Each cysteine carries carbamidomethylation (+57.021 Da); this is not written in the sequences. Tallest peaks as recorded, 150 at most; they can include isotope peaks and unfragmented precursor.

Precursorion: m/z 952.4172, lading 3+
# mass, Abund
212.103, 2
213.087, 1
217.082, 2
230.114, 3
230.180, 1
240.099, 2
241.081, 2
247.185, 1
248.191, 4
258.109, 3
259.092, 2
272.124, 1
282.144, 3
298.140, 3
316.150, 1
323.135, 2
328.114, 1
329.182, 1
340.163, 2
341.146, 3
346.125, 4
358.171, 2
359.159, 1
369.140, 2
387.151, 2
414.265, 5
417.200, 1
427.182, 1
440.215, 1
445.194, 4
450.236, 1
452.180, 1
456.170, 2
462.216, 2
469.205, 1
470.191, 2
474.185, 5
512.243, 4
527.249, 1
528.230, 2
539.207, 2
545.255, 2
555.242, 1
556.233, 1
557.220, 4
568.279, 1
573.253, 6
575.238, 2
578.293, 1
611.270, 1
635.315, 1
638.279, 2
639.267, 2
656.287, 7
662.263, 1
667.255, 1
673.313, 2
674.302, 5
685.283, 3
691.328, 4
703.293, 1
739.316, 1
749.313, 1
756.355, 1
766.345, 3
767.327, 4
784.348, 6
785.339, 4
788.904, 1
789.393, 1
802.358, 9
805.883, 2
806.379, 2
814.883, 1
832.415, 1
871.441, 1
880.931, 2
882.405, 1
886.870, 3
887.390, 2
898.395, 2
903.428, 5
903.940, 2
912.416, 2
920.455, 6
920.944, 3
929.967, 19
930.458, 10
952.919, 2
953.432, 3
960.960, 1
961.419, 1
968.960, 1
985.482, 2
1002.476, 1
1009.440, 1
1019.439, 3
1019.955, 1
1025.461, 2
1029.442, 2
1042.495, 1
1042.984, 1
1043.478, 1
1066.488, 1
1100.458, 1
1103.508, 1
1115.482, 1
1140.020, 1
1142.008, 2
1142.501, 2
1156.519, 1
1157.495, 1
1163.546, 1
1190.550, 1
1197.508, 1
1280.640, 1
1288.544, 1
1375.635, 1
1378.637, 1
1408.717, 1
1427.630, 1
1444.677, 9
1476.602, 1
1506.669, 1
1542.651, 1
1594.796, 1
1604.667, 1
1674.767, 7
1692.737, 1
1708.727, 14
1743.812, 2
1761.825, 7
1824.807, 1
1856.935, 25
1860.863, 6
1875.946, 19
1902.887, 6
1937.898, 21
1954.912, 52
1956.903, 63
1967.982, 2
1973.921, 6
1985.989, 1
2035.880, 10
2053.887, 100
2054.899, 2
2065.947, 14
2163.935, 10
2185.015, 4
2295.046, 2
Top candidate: VSEEQTQPPSPAGAGMSTAMGR[Label:13C(6)]S[Phospho]PS[Phospho]PK[Label:2H(4)]
Confidence: 0.85
Formula: C104[13C]6H179[2H]4N33O47P2S2
Calculated monoisotopic mass: 2854.2313 Da
Mass error: -0.5 ppm
Share of listed intensity explained: 39%
Cleavages seen: 14 of 26
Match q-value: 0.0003
Organism: Homo sapiens
Measured neutral mass: 2854.230 Da
Assignments:
2053.89: y20
2035.88: y20-H2O
2163.94: y21-H2O
802.36: b7
656.29: b6-H2O
1674.77: y17-H3PO4
1761.83: y18-H3PO4
573.25: b5
784.35: b7-H2O
674.30: b6
474.19: SEEQ internal
414.27: y4-H3PO4
512.24: y4
785.34: b7-NH3
445.19: b4
2185.02: y22-H3PO4
346.13: SEE internal
248.19: y2
886.87: y17++
298.14: b3-H2O
341.15: EQT-H2O internal
282.14: PPS internal
340.16: QTQ-H2O internal
1029.44: y8
898.40: y7
387.15: EEQ internal
369.14: EEQ-H2O internal
1142.50: y22++ isotope
2054.90: y20 isotope
545.26: a5
358.17: QTQ internal
1142.01: y22++
230.18: y2-H2O
555.24: b5-H2O
427.18: b4-H2O
556.23: b5-NH3
316.15: b3
1066.49: b10-NH3
417.20: a4
1190.55: y11-H3PO4
450.24: PPSPA internal
1288.54: y11
328.11: SEE-H2O internal
1002.48: y9-H3PO4
1042.50: y21-H3PO4++
1197.51: y23-NH3++
1378.64: y13-H3PO4
1506.67: y15-H3PO4
359.16: EQT internal
1604.67: y15
1476.60: y13
1100.46: y9

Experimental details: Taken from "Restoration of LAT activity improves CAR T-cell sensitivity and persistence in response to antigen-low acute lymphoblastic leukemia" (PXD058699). Source organism: Homo sapiens. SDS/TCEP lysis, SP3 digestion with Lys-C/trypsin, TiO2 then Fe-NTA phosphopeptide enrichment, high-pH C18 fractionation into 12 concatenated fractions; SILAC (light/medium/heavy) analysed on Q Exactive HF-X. Protease: trypsin. The mass spectrometer used for acquisition was Q Exactive HF-X. Fragments with a clear isotope pattern were recalculated as singly charged ions.